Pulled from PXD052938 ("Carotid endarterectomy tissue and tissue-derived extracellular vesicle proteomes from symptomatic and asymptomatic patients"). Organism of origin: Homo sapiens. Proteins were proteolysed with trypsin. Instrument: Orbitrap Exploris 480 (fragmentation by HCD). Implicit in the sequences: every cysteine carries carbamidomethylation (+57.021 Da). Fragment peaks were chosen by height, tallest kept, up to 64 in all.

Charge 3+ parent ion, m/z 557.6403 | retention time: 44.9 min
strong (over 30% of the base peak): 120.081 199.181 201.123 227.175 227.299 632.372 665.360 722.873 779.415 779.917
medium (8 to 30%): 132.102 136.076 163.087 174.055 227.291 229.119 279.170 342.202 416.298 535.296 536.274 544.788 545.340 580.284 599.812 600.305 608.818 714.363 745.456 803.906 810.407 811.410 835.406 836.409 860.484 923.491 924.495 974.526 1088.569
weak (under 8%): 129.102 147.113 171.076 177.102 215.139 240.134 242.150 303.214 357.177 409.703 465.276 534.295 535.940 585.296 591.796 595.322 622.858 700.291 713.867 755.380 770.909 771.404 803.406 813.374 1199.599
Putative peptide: LLDLQNNDISELRK
ID confidence: very strong, 99%
Molecular formula: C71H123N21O25
Mass error: -0.5 ppm
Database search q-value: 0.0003
Protein: Biglycan (BGN, P21810)
Taxon: Homo sapiens
Order not fixed by the main ion series: none
Peak identities:
- y1, 147.11
- y2, 303.21
- y3, 416.30
- y4, 545.34
- y5, 632.37
- y6, 745.46
- y7, 860.48
- y8, 974.53
- y9, 1088.57
- y9²⁺, 544.79
- y10²⁺, 608.82
- y11²⁺, 665.36
- y12²⁺, 722.87
- y13²⁺, 779.42
- b2, 227.18
- b3, 342.20
- y1-H2O, 129.10
- y9-NH3²⁺, 536.27
- y10-NH3, 1199.60
- y10-H2O²⁺, 599.81
- y10-NH3²⁺, 600.31
- y12-H2O²⁺, 713.87
- y12-NH3²⁺, 714.36
- y13-NH3²⁺, 770.91
- a2, 199.18
- int. IS, 201.12
- int. LD, 229.12
- int. LQ, 242.15
- int. DLQ, 357.18
- y13-NH3²⁺ iso1, 771.40
- y13²⁺ iso1, 779.92